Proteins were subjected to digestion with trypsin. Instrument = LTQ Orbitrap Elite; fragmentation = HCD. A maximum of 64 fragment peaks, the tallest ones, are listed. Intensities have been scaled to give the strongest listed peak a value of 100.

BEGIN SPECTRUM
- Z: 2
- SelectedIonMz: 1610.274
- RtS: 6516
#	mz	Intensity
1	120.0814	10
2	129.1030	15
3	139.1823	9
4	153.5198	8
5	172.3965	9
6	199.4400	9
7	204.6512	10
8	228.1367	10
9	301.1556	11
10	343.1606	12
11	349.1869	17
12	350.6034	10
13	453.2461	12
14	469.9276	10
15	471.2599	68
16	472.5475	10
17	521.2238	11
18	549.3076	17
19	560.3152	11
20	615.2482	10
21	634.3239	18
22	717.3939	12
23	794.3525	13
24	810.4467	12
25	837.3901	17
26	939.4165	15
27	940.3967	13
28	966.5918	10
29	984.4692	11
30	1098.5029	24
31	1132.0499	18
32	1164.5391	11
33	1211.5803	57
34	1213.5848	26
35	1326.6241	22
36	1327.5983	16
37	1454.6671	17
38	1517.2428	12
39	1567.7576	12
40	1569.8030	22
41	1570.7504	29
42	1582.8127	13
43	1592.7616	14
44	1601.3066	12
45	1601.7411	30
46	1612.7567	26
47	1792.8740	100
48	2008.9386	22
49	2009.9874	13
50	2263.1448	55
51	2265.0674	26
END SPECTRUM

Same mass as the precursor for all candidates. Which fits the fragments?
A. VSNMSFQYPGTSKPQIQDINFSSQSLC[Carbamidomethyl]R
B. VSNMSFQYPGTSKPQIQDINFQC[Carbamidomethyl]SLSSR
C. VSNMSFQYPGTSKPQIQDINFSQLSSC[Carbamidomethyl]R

Selected: B, VSNMSFQYPGTSKPQIQDINFQC[Carbamidomethyl]SLSSR. Counting the matched b and y ions gives 15 for A, 17 for B and 15 for C.

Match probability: 0.99
Annotation:
mz,ion
120.0814,F immonium
228.1367,int IN
301.1556,b3
343.1606,int DIN
349.1869,y3
471.2599,int PGTSK
549.3076,y5
794.3525,b7
837.3901,y7
939.4165,b8-H2O
940.3967,b8-NH3
984.4692,y8
1098.5029,y9
1132.0499,y20(2+)
1211.5803,y10
1213.5848,y21(2+)
1326.6241,y11
1327.5983,b23-NH3(2+)
1454.6671,y12
1517.2428,y26(2+)
1567.7576,y13
1601.7411,prec-NH3(2+)
1792.8740,y15
2008.9386,b18
2263.1448,y20